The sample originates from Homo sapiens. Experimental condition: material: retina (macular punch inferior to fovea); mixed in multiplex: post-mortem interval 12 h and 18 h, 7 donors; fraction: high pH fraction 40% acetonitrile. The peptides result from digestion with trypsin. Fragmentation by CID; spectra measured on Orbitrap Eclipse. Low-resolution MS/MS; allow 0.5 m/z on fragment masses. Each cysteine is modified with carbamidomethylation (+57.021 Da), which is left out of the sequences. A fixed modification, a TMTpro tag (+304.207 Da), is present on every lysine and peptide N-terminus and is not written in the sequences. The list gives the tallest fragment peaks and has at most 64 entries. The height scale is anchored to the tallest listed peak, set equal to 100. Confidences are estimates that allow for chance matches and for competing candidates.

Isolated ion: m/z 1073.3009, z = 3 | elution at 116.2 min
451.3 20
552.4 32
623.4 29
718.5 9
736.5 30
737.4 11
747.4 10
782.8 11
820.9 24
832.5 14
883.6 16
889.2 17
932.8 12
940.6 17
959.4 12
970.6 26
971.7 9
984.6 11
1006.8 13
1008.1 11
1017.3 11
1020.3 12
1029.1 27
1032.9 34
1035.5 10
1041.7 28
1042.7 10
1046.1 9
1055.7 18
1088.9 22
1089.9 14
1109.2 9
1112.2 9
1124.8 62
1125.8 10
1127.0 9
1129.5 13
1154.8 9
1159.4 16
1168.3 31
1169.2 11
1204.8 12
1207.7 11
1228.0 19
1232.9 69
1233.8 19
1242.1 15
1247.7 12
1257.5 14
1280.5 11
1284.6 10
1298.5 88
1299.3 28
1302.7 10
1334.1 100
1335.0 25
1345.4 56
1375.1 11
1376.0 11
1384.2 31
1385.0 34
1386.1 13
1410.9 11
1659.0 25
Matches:
1) VLDKDGVSAAVISAELASFLATK, probability 0.99
PTMs: only the fixed ones; Matched intensity: 54%; Bonds covered: 12 of 22; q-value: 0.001; Organism: Homo sapiens; Order not shown by the fragments: V1-D5, G6-V11, A14-E15
Assigned peaks:
451.3 20 y1
552.4 32 y2
623.4 29 y3
718.5 9 y4-H2O
736.5 30 y4
737.4 11 y4 M+1
747.4 10 unassigned
782.8 11 unassigned
820.9 24 unassigned
832.5 14 b11^2
883.6 16 y5
889.2 17 b12^2
932.8 12 b13^2
940.6 17 unassigned
959.4 12 unassigned
970.6 26 y6
971.7 9 y6 M+1
984.6 11 unassigned
1006.8 13 unassigned
1008.1 11 unassigned
1017.3 11 unassigned
1020.3 12 y18^2
1029.1 27 unassigned
1032.9 34 b15^2
1035.5 10 unassigned
1041.7 28 y7
1042.7 10 y7 M+1
1046.1 9 unassigned
1055.7 18 unassigned
1088.9 22 unassigned
1089.9 14 unassigned
1109.2 9 unassigned
1112.2 9 unassigned
1124.8 62 b17^2
1125.8 10 unassigned
1127.0 9 unassigned
1129.5 13 unassigned
1154.8 9 y8
1159.4 16 b18-H2O^2
1168.3 31 b18^2
1169.2 11 unassigned
1204.8 12 unassigned
1207.7 11 unassigned
1228.0 19 unassigned
1232.9 69 b19-H2O^2
1233.8 19 unassigned
1242.1 15 b19^2
1247.7 12 unassigned
1257.5 14 unassigned
1280.5 11 unassigned
1284.6 10 unassigned
1298.5 88 b20^2
1299.3 28 unassigned
1302.7 10 unassigned
1334.1 100 b21^2
1335.0 25 unassigned
1345.4 56 unassigned
1375.1 11 unassigned
1376.0 11 unassigned
1384.2 31 b22^2
1385.0 34 unassigned
1386.1 13 unassigned
1410.9 11 unassigned
1659.0 25 unassigned